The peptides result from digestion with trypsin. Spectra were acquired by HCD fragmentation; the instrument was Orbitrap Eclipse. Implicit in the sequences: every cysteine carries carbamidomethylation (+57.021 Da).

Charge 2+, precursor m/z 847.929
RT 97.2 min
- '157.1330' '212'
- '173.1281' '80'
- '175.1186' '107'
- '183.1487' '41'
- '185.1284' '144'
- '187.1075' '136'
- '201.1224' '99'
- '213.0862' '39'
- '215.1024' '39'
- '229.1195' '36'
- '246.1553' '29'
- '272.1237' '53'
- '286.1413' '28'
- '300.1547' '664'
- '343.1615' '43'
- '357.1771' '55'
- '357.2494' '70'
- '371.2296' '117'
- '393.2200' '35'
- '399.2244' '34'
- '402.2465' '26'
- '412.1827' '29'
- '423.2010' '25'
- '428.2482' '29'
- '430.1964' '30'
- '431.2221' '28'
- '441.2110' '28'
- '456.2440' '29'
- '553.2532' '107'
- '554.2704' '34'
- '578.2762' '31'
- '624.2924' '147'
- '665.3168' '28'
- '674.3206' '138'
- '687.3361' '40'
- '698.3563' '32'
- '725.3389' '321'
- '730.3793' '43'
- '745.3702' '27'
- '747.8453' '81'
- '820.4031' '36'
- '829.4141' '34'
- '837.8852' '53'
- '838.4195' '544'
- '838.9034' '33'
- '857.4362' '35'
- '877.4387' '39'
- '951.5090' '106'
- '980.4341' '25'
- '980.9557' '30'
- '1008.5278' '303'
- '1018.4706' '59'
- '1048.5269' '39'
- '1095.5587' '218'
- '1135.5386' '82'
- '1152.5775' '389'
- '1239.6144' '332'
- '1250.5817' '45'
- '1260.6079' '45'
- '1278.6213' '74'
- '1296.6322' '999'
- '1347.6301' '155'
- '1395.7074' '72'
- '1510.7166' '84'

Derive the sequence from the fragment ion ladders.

The precursor, m/z 847.929 with charge state 2+, has neutral mass 1693.843 Da.

With water plus a proton (19.018) as the starting point, the y ladder from the C-terminus reads:
y1 175.1186: +156.1008 = R
y2 246.1553: +71.0367 = A
y3 393.2200: +147.0647 = F
y4 553.2532: +160.0332 = C(+57.02)
y5 624.2924: +71.0392 = A
y6 725.3389: +101.0465 = T
y7 838.4195: +113.0806 = L/I
y8 951.5090: +113.0895 = L/I
y9 1008.5278: +57.0188 = G
y10 1095.5587: +87.0309 = S
y11 1152.5775: +57.0188 = G
y12 1239.6144: +87.0369 = S
y13 1296.6322: +57.0178 = G
y14 1395.7074: +99.0752 = V
y15 1510.7166: +115.0092 = D
Last y ion to whole peptide (MH+): 184.13 = a gap, perhaps A + L/I

From the N-terminus, the b series, with one proton (1.007) as its origin:
b2 185.1284: +184.1211 = a gap, perhaps A + L/I
b3 300.1547: +115.0263 = D
b4 399.2244: +99.0697 = V
b5 456.2440: +57.0196 = G
b(n) 687.3361: +231.0921 = a gap of unknown composition
b(n) 857.4362: +170.1001 = a gap, perhaps A + V, or G + L/I

Reading, N- to C-terminus: (184.1211 Da)DVGSGSGLLTACFAR (unresolved stretches are given as masses). Any L could be I.

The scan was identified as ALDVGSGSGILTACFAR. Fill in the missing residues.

The gap of 184.1211 is AL, calculated 184.121.
Whole peptide: calculated 1693.846 Da, measured 1693.843.

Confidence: 99%
Peaks accounted for:
| m/z | ion |
|---|---|
| 157.1330 | a2 |
| 175.1186 | y1 |
| 185.1284 | b2 |
| 187.1075 | internal DV-28 |
| 201.1224 | internal LD-28 |
| 215.1024 | internal DV |
| 229.1195 | internal LD |
| 246.1553 | y2 |
| 272.1237 | internal DVG |
| 300.1547 | b3 |
| 371.2296 | a4 |
| 393.2200 | y3 |
| 399.2244 | b4 |
| 428.2482 | a5 |
| 456.2440 | b5 |
| 553.2532 | y4 |
| 624.2924 | y5 |
| 687.3361 | b8 |
| 698.3563 | y14(2+) |
| 725.3389 | y6 |
| 820.4031 | y7-18 |
| 838.4195 | y7 |
| 857.4362 | b10 |
| 951.5090 | y8 |
| 1008.5278 | y9 |
| 1095.5587 | y10 |
| 1152.5775 | y11 |
| 1239.6144 | y12 |
| 1278.6213 | y13-18 |
| 1296.6322 | y13 |
| 1395.7074 | y14 |
| 1510.7166 | y15 |